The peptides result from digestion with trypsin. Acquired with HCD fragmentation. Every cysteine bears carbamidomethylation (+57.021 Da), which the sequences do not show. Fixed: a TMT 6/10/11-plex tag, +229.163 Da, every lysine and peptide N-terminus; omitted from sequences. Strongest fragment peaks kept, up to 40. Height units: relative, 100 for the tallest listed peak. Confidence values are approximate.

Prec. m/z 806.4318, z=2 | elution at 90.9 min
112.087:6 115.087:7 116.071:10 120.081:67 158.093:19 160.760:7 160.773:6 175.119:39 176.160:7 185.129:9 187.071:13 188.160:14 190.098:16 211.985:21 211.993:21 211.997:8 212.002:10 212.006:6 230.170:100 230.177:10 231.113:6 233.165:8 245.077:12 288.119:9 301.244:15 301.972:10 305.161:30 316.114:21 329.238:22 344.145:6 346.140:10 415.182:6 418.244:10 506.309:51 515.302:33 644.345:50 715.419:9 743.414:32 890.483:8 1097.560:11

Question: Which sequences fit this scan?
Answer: VADEVFTDALFR 0.99

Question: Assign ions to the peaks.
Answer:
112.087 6 Imm-R-17
115.087 7 ?
116.071 10 ?
120.081 67 Imm-F
158.093 19 y1-17
160.760 7 ?
160.773 6 ?
175.119 39 y1
176.160 7 ?
185.129 9 internal-AL
187.071 13 internal-AD
188.160 14 ?
190.098 16 ?
211.985 21 ?
211.993 21 ?
211.997 8 ?
212.002 10 ?
212.006 6 ?
230.170 100 cleaved tag
230.177 10 ?
231.113 6 ?
233.165 8 ?
245.077 12 internal-DE
288.119 9 internal-TDA
301.244 15 a1
301.972 10 ?
305.161 30 y2-17
316.114 21 internal-ADE
329.238 22 b1
344.145 6 internal-DEV
346.140 10 ?
415.182 6 internal-ADEV
418.244 10 y3-17
506.309 51 y4
515.302 33 b3
644.345 50 b4
715.419 9 a5
743.414 32 b5
890.483 8 b6
1097.560 11 y9

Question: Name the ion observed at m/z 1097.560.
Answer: The ion at m/z 1097.560 is y9, corresponding to the last 9 residues (EVFTDALFR), charge 1+.

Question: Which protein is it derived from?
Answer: Ribonuclease 3 (drosha, Q7KNF1), residues 926 to 937.